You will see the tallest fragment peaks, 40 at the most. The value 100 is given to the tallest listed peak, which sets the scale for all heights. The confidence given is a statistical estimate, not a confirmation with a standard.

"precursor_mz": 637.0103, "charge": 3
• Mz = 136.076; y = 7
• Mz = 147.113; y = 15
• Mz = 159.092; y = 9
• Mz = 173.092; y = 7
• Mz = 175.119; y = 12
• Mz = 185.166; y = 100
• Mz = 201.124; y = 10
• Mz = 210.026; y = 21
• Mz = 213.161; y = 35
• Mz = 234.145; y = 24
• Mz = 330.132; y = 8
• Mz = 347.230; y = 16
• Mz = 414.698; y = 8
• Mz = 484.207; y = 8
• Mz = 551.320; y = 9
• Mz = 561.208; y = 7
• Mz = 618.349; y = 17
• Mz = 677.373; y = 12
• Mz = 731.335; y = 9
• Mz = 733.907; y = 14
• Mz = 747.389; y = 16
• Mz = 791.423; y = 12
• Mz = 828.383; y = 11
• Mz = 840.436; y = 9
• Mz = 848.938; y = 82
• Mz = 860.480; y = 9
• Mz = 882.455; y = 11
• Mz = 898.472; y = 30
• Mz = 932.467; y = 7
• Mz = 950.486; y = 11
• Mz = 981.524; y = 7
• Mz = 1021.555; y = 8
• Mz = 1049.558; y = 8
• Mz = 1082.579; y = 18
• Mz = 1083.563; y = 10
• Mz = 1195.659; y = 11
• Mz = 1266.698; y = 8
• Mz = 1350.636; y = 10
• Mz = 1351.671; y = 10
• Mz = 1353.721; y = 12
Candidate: no peptide assigned
Neutral mass: 1908.009 Da

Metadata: Digestion protease: trypsin. Which instrument? Q Exactive.